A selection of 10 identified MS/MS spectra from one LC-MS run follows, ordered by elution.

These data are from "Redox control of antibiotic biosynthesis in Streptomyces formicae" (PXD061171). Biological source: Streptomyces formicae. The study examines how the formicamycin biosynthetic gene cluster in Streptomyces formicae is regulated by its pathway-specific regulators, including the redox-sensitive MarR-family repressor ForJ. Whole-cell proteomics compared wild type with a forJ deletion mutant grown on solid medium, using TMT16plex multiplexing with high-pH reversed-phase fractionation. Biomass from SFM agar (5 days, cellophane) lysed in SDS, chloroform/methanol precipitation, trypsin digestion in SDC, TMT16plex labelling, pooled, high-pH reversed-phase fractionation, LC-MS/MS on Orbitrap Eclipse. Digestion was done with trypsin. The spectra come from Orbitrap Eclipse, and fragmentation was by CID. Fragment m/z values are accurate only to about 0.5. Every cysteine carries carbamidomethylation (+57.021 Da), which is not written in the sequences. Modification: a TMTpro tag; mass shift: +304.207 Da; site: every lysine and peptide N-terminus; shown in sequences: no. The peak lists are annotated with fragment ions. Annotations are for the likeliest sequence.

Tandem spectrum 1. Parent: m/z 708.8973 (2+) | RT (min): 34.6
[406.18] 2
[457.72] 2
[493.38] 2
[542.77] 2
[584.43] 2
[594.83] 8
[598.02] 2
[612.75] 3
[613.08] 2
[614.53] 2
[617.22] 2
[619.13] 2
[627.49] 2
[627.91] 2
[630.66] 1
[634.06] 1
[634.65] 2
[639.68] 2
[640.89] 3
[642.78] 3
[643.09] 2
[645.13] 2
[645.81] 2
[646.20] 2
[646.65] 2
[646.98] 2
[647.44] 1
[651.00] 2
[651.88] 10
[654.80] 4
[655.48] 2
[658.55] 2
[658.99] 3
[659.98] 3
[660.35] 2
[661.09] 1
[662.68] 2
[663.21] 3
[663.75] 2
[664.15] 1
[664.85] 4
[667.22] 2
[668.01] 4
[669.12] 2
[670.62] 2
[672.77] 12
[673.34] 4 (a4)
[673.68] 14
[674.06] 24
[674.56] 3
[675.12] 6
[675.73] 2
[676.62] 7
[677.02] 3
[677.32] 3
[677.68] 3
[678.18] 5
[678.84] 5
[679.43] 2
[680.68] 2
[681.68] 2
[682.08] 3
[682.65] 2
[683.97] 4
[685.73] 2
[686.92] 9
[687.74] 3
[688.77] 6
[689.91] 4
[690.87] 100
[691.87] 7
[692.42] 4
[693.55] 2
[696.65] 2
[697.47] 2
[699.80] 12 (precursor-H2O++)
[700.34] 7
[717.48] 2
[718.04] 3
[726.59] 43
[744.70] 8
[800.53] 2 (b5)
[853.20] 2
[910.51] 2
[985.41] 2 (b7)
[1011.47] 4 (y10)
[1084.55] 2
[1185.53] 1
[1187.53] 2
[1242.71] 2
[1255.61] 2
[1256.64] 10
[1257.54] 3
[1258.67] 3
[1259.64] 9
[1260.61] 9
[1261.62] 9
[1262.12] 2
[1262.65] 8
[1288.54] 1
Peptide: TTGHVNAVTGR
Certainty: 0.90
Calculated monoisotopic mass: 1415.7806 Da
Mass error: -0.4 ppm
Matched intensity: 5%
Measured neutral mass: 1415.780 Da

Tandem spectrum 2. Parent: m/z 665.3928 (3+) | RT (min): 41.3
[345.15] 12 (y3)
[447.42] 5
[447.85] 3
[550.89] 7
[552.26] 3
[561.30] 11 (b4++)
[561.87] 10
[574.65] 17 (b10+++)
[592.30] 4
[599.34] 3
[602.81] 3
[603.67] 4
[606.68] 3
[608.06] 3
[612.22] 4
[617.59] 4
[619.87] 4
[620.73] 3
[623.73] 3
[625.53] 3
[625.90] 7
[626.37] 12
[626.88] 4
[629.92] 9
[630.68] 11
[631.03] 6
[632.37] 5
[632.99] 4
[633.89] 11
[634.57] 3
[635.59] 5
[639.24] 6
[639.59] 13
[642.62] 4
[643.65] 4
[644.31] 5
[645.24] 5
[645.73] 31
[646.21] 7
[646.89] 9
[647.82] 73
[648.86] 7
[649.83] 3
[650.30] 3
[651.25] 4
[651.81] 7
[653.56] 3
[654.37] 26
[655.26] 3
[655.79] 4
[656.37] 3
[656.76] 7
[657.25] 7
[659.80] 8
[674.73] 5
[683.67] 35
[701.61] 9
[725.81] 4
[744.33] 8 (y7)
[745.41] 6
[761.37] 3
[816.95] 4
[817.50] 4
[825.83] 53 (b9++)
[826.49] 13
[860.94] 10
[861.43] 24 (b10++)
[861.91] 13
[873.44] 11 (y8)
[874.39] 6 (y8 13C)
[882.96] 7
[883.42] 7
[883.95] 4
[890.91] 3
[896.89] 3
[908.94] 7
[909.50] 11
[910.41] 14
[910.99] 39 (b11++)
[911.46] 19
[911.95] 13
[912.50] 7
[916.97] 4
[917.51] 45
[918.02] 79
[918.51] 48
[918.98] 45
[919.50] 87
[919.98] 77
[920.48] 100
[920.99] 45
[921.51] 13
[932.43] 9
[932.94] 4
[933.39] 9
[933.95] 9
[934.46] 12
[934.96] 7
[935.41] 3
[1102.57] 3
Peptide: KRVEEAQAEAVR
Certainty: 0.90
Calculated monoisotopic mass: 1993.1566 Da
Mass error: +0.0 ppm
Matched intensity: 13%
Measured neutral mass: 1993.157 Da

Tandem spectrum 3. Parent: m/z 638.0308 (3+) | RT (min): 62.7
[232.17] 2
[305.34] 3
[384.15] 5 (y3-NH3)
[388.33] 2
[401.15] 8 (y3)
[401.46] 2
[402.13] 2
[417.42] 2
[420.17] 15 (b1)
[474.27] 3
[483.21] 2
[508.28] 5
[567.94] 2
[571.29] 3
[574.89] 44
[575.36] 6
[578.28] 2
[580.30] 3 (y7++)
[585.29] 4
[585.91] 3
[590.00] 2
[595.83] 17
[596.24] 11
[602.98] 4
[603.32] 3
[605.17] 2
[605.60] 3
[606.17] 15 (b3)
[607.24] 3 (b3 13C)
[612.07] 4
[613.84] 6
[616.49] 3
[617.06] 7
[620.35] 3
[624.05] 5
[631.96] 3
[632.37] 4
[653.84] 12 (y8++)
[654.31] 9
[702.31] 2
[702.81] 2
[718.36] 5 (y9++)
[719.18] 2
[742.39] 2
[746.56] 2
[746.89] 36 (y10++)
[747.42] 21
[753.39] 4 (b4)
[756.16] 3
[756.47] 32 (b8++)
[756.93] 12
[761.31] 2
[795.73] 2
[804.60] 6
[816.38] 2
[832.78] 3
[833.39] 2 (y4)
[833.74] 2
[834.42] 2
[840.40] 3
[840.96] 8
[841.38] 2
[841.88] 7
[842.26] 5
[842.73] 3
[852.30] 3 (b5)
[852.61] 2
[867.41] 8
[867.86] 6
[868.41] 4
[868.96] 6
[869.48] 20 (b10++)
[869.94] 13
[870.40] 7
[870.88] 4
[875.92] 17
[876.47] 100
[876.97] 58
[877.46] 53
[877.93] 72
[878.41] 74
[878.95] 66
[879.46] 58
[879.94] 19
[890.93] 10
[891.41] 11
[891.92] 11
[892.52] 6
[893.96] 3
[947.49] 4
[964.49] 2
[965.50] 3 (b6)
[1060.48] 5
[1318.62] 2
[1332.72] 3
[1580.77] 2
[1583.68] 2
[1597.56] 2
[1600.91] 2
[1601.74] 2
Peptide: DGEFVLNKPER
Certainty: 0.99
Calculated monoisotopic mass: 1911.0711 Da
Mass error: -0.3 ppm
Matched intensity: 16%
Measured neutral mass: 1911.071 Da

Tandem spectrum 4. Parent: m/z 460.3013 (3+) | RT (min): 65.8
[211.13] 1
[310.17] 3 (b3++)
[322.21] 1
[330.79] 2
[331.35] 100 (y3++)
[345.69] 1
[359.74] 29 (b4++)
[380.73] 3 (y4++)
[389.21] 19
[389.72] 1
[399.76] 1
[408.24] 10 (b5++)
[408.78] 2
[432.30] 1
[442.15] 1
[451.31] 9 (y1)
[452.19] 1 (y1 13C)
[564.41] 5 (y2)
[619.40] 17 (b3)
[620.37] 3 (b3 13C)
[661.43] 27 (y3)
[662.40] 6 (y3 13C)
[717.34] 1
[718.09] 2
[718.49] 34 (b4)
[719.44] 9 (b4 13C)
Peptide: TVNVPLK
Certainty: 0.99
Calculated monoisotopic mass: 1377.8841 Da
Mass error: -1.5 ppm
Matched intensity: 88%
Measured neutral mass: 1377.882 Da

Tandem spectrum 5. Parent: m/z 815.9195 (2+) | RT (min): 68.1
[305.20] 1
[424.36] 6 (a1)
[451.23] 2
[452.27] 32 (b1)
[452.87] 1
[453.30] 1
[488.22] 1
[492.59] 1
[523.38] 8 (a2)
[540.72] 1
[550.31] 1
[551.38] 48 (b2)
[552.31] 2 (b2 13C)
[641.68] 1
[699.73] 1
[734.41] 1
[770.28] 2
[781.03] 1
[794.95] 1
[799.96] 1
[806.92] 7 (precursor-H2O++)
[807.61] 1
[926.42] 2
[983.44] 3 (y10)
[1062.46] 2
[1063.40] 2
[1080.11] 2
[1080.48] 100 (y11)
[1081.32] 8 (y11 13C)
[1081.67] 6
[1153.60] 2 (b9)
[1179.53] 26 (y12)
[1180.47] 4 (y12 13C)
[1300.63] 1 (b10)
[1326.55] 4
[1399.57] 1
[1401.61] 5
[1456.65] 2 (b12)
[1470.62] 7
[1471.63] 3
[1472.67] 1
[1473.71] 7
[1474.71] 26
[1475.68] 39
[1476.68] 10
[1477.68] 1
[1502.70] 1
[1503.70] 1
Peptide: FVPGGGCSSFVGR
Certainty: 0.99
Calculated monoisotopic mass: 1629.8258 Da
Mass error: -0.8 ppm
Matched intensity: 64%
Measured neutral mass: 1629.824 Da

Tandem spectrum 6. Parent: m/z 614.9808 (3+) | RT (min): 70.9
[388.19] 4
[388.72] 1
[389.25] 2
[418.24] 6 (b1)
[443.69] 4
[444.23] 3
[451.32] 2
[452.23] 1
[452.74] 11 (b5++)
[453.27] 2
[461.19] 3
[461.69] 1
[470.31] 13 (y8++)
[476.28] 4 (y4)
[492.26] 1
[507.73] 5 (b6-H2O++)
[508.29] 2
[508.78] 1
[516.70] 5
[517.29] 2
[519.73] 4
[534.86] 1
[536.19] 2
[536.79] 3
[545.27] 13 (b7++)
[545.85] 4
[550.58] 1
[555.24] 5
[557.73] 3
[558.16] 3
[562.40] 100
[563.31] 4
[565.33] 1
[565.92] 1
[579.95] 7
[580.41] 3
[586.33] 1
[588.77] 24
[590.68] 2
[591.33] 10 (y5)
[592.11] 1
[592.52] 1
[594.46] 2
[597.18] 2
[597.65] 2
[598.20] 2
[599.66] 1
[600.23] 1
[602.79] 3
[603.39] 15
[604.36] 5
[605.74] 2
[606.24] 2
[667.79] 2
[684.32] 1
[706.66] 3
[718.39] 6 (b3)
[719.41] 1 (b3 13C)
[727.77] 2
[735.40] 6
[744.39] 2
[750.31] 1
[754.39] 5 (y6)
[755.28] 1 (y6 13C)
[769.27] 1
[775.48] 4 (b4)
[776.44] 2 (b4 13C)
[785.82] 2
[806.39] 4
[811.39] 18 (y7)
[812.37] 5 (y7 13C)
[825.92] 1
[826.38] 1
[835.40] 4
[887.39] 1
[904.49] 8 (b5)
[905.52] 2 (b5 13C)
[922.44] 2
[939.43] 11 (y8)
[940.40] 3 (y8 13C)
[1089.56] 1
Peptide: LWNGEQGYDSTLR
Certainty: 0.99
Calculated monoisotopic mass: 1841.9233 Da
Mass error: -1.5 ppm
Matched intensity: 32%
Measured neutral mass: 1841.921 Da

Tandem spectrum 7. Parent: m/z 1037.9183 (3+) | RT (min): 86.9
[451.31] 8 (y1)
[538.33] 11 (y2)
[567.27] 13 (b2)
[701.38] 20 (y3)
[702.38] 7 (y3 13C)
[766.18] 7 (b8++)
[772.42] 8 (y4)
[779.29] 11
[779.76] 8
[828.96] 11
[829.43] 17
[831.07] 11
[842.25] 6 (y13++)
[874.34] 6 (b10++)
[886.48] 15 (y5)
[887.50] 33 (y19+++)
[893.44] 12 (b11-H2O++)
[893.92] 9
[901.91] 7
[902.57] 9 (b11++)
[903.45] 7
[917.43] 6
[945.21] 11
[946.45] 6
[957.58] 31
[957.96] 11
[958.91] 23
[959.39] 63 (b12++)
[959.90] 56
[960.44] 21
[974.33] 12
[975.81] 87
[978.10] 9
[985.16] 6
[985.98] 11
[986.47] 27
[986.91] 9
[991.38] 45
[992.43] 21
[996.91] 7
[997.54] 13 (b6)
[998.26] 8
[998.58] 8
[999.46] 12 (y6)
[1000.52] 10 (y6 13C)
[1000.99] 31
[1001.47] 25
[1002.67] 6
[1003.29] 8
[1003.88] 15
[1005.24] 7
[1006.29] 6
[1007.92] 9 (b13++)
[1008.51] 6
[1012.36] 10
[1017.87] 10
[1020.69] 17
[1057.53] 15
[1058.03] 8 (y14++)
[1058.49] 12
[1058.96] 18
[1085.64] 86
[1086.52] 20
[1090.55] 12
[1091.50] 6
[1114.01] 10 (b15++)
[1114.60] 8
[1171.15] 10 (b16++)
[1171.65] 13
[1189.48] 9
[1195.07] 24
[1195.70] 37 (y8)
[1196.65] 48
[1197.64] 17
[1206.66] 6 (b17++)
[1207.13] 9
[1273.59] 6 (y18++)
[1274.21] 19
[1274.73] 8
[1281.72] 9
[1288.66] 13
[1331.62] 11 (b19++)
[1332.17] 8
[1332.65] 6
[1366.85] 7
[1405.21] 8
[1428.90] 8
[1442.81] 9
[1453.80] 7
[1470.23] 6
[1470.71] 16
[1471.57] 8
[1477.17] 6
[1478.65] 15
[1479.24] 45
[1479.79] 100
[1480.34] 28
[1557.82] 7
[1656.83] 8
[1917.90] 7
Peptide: FDITTDKTESGLPVLNAYSK
Certainty: 0.90
Calculated monoisotopic mass: 3110.7321 Da
Mass error: +0.3 ppm
Matched intensity: 21%
Measured neutral mass: 3110.733 Da

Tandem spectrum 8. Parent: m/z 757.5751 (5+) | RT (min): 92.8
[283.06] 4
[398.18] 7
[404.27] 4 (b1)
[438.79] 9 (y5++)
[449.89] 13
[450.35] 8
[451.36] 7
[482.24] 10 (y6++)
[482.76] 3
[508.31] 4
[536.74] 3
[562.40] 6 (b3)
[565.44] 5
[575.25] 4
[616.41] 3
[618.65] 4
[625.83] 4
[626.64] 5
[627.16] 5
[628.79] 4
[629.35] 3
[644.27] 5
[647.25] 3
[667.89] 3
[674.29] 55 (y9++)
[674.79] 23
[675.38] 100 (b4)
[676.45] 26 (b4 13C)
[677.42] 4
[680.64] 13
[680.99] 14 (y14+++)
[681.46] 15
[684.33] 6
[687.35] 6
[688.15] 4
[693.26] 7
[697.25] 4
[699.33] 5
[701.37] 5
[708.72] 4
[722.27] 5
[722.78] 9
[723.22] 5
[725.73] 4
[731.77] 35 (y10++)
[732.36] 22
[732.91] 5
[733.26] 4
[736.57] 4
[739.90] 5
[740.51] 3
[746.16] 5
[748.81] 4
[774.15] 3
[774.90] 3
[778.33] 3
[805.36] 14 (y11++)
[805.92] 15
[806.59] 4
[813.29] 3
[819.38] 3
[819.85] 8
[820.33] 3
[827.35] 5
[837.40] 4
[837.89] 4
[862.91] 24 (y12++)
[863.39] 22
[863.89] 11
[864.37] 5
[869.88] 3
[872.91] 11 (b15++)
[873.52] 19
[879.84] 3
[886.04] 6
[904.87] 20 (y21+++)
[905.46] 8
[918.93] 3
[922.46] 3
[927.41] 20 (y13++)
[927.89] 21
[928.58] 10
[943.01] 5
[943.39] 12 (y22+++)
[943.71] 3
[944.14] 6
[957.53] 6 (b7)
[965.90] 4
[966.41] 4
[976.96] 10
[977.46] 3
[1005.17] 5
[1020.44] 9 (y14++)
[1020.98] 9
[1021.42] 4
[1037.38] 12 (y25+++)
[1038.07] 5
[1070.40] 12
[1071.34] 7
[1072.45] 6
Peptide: VTGLPGQDGPFQDGAWEDFDPTWSPDGKR
Certainty: 0.99
Calculated monoisotopic mass: 3782.8462 Da
Mass error: -1.9 ppm
Matched intensity: 42%
Measured neutral mass: 3782.839 Da

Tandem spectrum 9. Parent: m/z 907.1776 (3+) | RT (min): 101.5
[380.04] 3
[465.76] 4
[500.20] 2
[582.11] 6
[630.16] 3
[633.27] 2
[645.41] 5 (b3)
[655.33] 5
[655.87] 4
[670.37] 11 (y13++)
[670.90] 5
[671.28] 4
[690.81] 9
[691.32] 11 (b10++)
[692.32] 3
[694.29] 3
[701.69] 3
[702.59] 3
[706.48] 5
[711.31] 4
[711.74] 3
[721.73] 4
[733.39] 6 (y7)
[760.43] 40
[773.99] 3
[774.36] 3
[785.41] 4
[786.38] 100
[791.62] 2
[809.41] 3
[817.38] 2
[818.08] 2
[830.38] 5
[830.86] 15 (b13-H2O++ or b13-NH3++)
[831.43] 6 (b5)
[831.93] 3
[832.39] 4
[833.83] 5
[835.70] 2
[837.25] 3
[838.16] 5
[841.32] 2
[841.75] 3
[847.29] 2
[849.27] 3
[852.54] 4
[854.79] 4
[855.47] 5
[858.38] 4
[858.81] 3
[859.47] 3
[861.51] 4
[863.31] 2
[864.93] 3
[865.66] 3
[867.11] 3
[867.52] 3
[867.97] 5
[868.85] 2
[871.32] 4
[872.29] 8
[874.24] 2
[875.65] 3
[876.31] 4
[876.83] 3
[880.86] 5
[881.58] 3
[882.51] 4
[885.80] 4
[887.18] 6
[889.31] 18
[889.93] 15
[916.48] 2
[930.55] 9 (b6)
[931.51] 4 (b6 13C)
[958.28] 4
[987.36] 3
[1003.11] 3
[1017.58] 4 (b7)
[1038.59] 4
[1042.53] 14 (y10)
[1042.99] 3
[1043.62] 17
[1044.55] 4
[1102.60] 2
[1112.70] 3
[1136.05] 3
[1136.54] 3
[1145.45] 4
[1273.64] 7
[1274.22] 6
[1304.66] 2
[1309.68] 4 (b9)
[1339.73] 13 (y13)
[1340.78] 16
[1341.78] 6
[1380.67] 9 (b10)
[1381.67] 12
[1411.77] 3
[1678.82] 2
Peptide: QVLEGVSYEAPSIPIVSTLTGVR
Certainty: 0.90
Calculated monoisotopic mass: 2718.5128 Da
Mass error: -0.7 ppm
Matched intensity: 18%
Measured neutral mass: 2718.511 Da

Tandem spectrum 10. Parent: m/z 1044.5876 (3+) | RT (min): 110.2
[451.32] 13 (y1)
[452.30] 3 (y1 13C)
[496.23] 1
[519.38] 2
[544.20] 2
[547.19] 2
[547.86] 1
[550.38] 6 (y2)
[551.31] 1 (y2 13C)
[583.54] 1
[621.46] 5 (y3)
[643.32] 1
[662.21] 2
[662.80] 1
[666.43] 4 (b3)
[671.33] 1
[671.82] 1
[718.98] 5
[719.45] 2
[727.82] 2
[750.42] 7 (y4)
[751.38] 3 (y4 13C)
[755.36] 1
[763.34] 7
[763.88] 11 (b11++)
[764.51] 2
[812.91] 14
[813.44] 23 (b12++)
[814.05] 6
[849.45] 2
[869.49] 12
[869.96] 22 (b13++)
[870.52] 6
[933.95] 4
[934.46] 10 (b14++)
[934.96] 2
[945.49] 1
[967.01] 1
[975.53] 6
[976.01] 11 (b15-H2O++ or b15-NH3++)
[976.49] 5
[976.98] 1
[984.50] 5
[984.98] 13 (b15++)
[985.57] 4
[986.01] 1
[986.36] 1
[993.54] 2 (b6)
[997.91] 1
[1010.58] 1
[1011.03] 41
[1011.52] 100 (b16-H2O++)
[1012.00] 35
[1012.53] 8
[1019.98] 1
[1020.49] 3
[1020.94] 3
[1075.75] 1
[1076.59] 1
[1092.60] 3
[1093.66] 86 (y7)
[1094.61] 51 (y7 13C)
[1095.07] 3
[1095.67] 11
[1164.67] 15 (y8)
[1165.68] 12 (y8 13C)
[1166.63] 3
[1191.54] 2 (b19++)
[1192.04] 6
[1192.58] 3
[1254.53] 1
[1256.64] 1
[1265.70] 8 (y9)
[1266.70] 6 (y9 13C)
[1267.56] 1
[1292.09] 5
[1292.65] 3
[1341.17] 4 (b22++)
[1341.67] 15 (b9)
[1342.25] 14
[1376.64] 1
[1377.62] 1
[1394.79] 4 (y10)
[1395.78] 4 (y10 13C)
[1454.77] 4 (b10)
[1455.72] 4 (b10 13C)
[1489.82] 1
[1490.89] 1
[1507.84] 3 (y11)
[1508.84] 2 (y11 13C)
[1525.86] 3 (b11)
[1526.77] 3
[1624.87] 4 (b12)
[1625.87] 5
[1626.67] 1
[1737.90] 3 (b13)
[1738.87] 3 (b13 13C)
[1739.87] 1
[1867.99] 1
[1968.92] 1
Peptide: TLFPTEFNSIAVIETAPFVEAVK
Certainty: 0.99
Calculated monoisotopic mass: 3130.7451 Da
Mass error: -1.3 ppm
Matched intensity: 63%
Measured neutral mass: 3130.741 Da